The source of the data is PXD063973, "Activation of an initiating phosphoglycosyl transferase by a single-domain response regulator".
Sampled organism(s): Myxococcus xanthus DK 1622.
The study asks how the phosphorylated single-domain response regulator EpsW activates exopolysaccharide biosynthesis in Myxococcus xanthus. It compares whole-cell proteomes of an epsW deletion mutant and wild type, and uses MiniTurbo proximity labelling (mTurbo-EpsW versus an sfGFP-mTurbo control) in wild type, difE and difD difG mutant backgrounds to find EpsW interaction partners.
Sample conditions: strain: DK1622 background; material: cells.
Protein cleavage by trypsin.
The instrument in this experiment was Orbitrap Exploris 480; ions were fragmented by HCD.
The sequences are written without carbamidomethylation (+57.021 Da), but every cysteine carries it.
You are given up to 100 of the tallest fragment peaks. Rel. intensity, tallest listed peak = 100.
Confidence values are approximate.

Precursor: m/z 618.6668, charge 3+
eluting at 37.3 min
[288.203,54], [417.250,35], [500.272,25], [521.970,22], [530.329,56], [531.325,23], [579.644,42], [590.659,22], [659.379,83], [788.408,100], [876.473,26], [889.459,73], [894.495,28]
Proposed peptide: VPIEGLLDGATEELELR - fairly high, 90%
Molecular formula: C81H136N20O29
Calculated monoisotopic mass: 1852.9782 Da
Bonds covered: 7 of 16
Protein: DUF6484 domain-containing protein (MXAN_1304, Q1DCR2)
Order not fixed by the main ion series: V1-G9, L16-R17
Peak annotations: 288.203 y2; 417.250 y3; 530.329 y4; 659.379 y5; 788.408 y6; 876.473 b9-H2O; 889.459 y7; 894.495 b9